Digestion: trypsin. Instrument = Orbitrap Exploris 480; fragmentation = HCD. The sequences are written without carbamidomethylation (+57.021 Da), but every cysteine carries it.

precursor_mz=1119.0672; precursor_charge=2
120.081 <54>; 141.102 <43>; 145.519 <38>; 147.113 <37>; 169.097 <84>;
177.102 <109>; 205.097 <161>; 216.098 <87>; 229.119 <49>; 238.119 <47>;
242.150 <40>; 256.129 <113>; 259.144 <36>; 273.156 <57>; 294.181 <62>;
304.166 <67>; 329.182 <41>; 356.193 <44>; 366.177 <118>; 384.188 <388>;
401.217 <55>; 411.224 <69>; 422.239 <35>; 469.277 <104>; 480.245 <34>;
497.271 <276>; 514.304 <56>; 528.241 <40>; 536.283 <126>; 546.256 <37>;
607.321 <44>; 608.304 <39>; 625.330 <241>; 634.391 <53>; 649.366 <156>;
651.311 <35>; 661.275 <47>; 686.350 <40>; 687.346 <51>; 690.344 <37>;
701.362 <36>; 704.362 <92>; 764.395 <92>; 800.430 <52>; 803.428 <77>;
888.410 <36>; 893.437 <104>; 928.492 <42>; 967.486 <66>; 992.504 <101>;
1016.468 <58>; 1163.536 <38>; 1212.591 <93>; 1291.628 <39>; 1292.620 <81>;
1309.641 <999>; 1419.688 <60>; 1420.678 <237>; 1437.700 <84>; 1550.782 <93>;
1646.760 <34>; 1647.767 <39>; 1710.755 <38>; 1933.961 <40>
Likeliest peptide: GFVPASQIQPGYVEDLNQFK [secure]
Calculated mass: 2236.1164 Da
Precursor error: +1.5 ppm
Share of listed intensity explained: 78%
Bond coverage: 15 of 19
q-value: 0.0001
Ions assigned: 1309.641 [y11], 384.188 [int PASQ], 497.271 [int PASQI], 625.330 [int PASQIQ], 1420.678 [y12-17], 205.097 [b2], 649.366 [y5], 536.283 [y4], 256.129 [int PAS], 177.102 [a2], 893.437 [y7], 992.504 [y8], 1550.782 [y13], 1212.591 [y10], 764.395 [y6], 216.098 [int SQ], 1437.700 [y12], 169.097 [int PA], 1292.620 [y11-17], 304.166 [b3], 967.486 [y17^2], 294.181 [y2], 1419.688 [y12-18], 401.217 [b4], 120.081 [imm F], 800.430 [b8], 687.346 [b7], 229.119 [int VE], 238.119 [int PAS-18], 356.193 [int LNQ], 141.102 [int PA-28], 928.492 [b9], 329.182 [int SQI], 1933.961 [y17], 242.150 [int QI], 1291.628 [y11-18], 147.113 [y1], 546.256 [int PGYVE], 422.239 [y3]